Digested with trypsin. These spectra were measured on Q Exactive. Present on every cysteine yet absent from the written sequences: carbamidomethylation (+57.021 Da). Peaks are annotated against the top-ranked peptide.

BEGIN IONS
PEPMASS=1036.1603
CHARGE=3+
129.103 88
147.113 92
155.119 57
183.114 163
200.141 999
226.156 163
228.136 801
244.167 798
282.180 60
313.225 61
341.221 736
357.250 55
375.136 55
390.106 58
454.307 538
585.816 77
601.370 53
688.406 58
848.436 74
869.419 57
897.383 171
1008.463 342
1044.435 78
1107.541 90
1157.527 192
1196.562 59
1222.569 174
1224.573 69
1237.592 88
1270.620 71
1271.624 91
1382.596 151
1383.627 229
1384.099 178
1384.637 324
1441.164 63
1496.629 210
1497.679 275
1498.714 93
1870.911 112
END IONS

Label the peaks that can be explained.
200.141 (a2), 228.136 (b2), 244.167 (y2), 341.221 (b3), 454.307 (y4), 1008.463 (y8), 1384.637 (b12), 1383.627 (y23²⁺), 1496.629 (y12), 1222.569 (y10), 226.156 (y2-H2O), 1382.596 (y11), 147.113 (y1), 1107.541 (y9), 129.103 (y1-H2O), 1237.592 (b11), 848.436 (y7), 313.225 (a3), 688.406 (y6), 390.106 (int. NCD), 357.250 (y3), 375.136 (int. CDV), 601.370 (y5)

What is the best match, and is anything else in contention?
NLIMEDSPSHIFLLNCDVCCSFPLPK - confident

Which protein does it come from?
Uncharacterized protein (AN1_LOCUS6532, A0A654EU67), residues 106 to 131; it is shared, with other genes numbering 3.

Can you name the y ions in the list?
y1, y2, y3, y4, y5, y6, y7, y8, y9, y10, y11, y12 and y23.

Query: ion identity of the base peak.
For m/z 200.141, the assignment is a2: the first 2 residues (NL), charge 1+, minus CO.

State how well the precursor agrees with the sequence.
m/z (calc) = 1036.1550; error = +5.1 ppm.